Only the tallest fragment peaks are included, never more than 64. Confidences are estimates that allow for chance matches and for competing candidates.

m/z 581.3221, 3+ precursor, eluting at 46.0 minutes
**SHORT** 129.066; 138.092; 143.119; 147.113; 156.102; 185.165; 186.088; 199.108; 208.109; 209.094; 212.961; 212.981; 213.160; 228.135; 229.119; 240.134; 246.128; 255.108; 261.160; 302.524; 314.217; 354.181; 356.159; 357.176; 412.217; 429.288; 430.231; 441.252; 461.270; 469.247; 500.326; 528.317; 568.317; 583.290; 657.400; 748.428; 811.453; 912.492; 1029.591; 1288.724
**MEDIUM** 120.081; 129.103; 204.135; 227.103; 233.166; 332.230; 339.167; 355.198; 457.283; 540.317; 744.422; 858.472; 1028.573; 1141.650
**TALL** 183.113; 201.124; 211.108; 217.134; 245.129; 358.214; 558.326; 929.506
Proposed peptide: EVQPFLVANSVPEKGK
Conf.: 0.99
Chemical formula: C79H128N20O24 | Error: +2.0 ppm | Bonds covered: 14 of 15 | Residues the ladder does not order: E1-V2
Annotation:
147.113 y1
204.135 y2
332.230 y3
461.270 y4
558.326 y5
657.400 y6
744.422 y7
858.472 y8
929.506 y9
1028.573 y10
1141.650 y11
1288.724 y12
229.119 b2
357.176 b3
129.103 y1-H2O
314.217 y3-H2O
540.317 y5-H2O
912.492 y9-NH3
748.428 y14-H2O^2+
211.108 b2-H2O
339.167 b3-H2O
583.290 b5-H2O
201.124 a2
185.165 int. LV-CO
186.088 int. AN
199.108 int. PE-CO
209.094 int. PE-H2O
213.160 int. LV
217.134 int. PF-CO
227.103 int. PE
228.135 int. VQ
233.166 int. FL-CO
245.129 int. PF
261.160 int. FL
355.198 int. PEK
358.214 int. PFL
412.217 int. PEKG
457.283 int. PFLV
528.317 int. PFLVA
120.081 immonium F

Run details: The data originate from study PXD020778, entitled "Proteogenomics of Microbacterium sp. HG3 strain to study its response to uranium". Sample source (organism): Microbacterium sp. Enzymatic digestion was performed using trypsin. The data come from Q Exactive HF.